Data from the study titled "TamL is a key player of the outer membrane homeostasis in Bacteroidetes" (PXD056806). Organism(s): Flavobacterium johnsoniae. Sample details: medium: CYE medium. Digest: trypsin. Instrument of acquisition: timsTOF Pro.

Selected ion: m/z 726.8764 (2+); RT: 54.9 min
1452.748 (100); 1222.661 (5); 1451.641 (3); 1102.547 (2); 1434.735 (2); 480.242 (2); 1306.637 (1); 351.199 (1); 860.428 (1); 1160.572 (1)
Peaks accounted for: y3 +GFK (351.199); y4 +E (480.242); y11 (1222.661); b8 (860.428); b10 +IE (1102.547); b12 +GF (1306.637); parent (1452.748)
Best hit: TEGRPYGVIEGFK
How sure: 90%
Theoretical neutral mass: 1451.7409 Da | Mass error: -1.8 ppm | Share of listed intensity explained: 95% | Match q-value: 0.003 | Peptide ends: one end was not made by the enzyme